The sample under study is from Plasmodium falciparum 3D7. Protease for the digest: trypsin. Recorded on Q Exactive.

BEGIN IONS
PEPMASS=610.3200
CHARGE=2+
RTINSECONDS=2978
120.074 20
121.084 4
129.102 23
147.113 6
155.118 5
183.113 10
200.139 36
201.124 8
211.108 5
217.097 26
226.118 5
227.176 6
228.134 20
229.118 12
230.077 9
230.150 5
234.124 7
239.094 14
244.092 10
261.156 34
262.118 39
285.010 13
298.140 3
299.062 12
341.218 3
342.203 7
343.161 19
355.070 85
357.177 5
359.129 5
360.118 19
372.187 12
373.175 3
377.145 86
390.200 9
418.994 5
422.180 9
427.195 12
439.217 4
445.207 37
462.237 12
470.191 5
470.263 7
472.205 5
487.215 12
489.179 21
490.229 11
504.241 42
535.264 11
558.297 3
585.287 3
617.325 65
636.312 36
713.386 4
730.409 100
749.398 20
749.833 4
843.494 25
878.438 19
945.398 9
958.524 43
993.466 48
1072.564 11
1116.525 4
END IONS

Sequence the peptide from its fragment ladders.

Since the precursor at m/z 610.3200 has charge 2+, its neutral mass is 1218.625 Da.

y ladder, starting at 19.018 for water plus a proton, read from the C-terminus:
y1 147.113: +128.095 = K
y2 261.156: +114.043 = N
y3 390.200: +129.044 = E
y4 504.241: +114.041 = N
y5 617.325: +113.084 = L/I
y6 730.409: +113.084 = L/I
y7 843.494: +113.085 = L/I
y8 958.524: +115.030 = D
y9 1072.564: +114.040 = N
Last y ion to whole peptide (MH+): 147.07 = F

b-ion series, N-terminus onward, starting at 1.007 (a proton):
b2 262.118: +261.111 = maybe F + N; order not shown
b3 377.145: +115.027 = D
b4 490.229: +113.084 = L/I

The peptide that matches is FNDILLNENK, with a calculated mass of 1218.624 Da. Note that the steps do not separate L from I.

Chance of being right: 0.99
Ion assignments:
mz,ion
129.102,y1-H2O
147.113,y1
201.124,int. DI-CO
227.176,int. IL
229.118,int. DI
230.077,int. ND
234.124,a2
244.092,int. NE
261.156,y2
262.118,b2
341.218,int. LLN
342.203,int. DIL
357.177,int. LNE
360.118,b3-NH3
372.187,y3-H2O
373.175,y3-NH3
377.145,b3
390.200,y3
462.237,a4
470.263,int. LLNE
487.215,y4-NH3
490.229,b4
504.241,y4
617.325,y5
713.386,y6-NH3
730.409,y6
843.494,y7
958.524,y8
1072.564,y9
Likely co-fragmented peptide: NLDELTLC[+57.0215]SR/2 at m/z 610.80, with b2 228.134, b3 343.161, y3 422.180, b4 472.205, y4 535.264, b5 585.287, y5 636.312, y6 749.398, y7 878.438, y8 993.466